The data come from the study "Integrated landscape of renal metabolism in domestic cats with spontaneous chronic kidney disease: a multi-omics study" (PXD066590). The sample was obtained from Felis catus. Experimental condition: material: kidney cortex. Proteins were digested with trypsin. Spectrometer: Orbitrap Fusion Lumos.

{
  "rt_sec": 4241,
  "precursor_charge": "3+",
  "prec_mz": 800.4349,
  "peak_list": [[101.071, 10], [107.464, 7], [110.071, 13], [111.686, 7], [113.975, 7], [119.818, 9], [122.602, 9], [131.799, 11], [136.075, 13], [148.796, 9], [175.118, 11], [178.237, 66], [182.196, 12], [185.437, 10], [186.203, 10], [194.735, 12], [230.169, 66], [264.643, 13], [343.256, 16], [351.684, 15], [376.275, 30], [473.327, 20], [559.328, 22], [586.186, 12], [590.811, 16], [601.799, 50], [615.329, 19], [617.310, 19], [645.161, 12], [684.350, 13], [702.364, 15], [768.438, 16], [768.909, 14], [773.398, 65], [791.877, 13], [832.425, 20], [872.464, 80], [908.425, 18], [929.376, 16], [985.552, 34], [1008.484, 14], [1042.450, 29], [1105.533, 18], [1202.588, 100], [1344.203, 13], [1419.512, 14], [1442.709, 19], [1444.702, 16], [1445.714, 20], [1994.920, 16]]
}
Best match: (+229.16)-AAAGDSAVLVLPPSPGPHSSSPR [very likely, 90%]
Chemical formula: C102[13C]4H172N29[15N]O33
Monoisotopic mass: 2398.2808 Da
Bonds covered: 9 of 22
Residues the ladder does not order: A1-D5, V10-L11, S14-P22
Identified fragments: 110.071 is immonium H, 175.118 is y1, 230.169 is intact tag, 601.799 is y12++, 615.329 is b5, 684.350 is b6-H2O, 702.364 is b6, 773.398 is b7, 872.464 is b8, 985.552 is b9, 1008.484 is y10, 1105.533 is y11, 1202.588 is y12